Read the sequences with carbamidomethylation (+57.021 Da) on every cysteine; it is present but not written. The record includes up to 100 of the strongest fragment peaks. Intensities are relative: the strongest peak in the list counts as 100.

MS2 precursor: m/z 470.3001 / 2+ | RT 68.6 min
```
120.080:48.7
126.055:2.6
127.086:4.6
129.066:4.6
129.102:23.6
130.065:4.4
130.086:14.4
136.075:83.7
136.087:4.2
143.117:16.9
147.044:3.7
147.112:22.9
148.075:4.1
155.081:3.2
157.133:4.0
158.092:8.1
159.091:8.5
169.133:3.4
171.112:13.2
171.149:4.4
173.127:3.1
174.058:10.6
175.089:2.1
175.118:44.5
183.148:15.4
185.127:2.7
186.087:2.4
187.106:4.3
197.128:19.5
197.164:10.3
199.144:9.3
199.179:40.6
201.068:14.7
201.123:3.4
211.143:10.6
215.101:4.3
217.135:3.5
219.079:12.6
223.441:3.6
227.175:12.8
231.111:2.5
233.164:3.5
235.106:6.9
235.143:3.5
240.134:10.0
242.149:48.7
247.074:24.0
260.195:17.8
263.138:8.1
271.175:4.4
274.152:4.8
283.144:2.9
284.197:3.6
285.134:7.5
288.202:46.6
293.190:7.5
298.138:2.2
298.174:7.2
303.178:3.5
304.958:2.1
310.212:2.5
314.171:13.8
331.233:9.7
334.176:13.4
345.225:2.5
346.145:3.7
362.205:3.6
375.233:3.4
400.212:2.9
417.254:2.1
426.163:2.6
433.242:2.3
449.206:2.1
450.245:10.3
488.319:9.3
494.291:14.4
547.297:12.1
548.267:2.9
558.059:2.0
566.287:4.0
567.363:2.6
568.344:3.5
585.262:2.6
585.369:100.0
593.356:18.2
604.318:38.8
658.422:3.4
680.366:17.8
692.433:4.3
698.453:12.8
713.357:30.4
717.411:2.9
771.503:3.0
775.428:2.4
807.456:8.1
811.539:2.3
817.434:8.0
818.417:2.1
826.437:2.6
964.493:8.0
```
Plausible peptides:
* GALLPLSLR 0.99
Molecular formula: C43H78N12O11
Precursor mass error: -6.0 ppm
Explained intensity: 27%
Backbone bonds with an ion: 7 of 8
From protein: Exocyst complex component 2 (Exoc2, Q9D4H1)
Position in protein: 519-527
Protein's organism: Mus musculus
Precursor neutral mass: 938.586 Da
Fragment assignments:
129.07: b2
158.09: y1-NH3
175.12: y1
242.15: b3
271.18: y2-NH3
288.20: y2
293.19: y5 2+
298.17: internal-PLS
375.23: y3
488.32: y4
567.36: y5-H2O
568.34: y5-NH3
585.37: y5
698.45: y6
811.54: y7

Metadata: The sample is from Mus musculus. Conditions of this sample: material: male germ cells; fraction: fraction 5. Proteins were proteolysed with trypsin. Tandem mass spectra were obtained on Q Exactive HF by means of HCD fragmentation.